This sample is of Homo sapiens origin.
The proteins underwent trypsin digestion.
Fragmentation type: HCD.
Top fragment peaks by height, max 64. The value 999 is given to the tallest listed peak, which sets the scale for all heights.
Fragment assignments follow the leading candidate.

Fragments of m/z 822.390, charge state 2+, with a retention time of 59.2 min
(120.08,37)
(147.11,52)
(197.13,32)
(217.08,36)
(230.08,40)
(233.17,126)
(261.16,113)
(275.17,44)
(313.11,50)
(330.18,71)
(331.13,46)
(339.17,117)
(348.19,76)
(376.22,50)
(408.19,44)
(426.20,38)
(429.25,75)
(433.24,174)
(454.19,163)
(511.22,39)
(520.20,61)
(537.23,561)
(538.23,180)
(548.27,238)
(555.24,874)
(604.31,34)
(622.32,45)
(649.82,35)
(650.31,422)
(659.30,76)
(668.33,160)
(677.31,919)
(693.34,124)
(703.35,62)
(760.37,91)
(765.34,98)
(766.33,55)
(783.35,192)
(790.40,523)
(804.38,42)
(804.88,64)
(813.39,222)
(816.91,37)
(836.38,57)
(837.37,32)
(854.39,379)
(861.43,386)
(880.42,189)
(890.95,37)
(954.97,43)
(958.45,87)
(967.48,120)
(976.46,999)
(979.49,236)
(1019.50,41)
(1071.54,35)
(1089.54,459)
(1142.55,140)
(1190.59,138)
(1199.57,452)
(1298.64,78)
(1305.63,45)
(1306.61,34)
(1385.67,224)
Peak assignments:
ion	m/z
y1+	147.11
a2+	197.13
internal-DT	217.08
internal-ND	230.08
y2+	275.17
internal-NDT-H2O	313.11
internal-NDT	331.13
b3+	339.17
y3+	376.22
a4+	426.20
y4+	433.24
b4+	454.19
b5-H2O+	537.23
y5+	548.27
b5+	555.24
b6-H2O+	650.31
y6-H2O+	659.30
b6+	668.33
y6+	677.31
b7-H2O+	765.34
b7-NH3+	766.33
b7+	783.35
y7+	790.40
p-H2O++	813.39
b8-H2O+	836.38
b8-NH3+	837.37
b8+	854.39
y8+	861.43
y9-H2O+	958.45
b9+	967.48
y9+	976.46
y10-H2O+	1071.54
y10+	1089.54
y11+	1190.59
Candidate: [Gln->pyro-Glu]-QLNDTLDAIEDGTQK, 90%
Molecular formula: C68H110N18O29; Matched intensity: 73%; Bonds covered: 12 of 14; Source protein: Transmembrane emp24 domain-containing protein 6 (TMED6, Q8WW62); Precursor neutral mass: 1642.765 Da